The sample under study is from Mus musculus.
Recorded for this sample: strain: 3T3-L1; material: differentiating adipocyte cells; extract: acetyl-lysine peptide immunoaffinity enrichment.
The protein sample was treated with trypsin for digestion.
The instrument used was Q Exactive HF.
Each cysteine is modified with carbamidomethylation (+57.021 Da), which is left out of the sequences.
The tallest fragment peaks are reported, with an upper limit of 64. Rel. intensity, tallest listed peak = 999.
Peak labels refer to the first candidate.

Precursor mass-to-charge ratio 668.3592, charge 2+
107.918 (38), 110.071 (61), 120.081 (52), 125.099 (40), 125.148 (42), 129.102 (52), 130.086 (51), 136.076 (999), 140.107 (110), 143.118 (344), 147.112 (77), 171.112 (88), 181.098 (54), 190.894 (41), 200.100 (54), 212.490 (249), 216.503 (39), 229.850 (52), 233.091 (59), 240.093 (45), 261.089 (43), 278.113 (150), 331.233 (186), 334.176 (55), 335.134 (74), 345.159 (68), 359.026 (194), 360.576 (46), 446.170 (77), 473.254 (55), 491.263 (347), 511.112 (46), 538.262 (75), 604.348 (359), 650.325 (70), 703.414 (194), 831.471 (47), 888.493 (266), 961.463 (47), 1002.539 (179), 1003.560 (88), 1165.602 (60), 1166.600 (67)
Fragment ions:
y1-H2O	129.102
y1-NH3	130.086
imm Y	136.076
a2	143.118
y1	147.112
b2	171.112
internal YN	278.113
y2	331.233
b3	334.176
internal YNG	335.134
internal CK(+56.03)	345.159
y3-H2O	473.254
y3	491.263
y4	604.348
y5	703.414
y6	831.471
y7	888.493
y8	1002.539
y9	1165.602
y9 iso1	1166.600
Assignment: GLYNGQVLCK(+56.03)K
Confidence: 90%
Runners-up: nothing close
Modified residues: propionylation on K10; Share of listed intensity explained: 70%; Protein: Trifunctional enzyme subunit alpha, mitochondrial (Hadha, Q8BMS1); Position in protein: 341-351; Neutral mass: 1334.704 Da; Peptide ends: one end was not made by the enzyme; Order taken from the database: G1-L2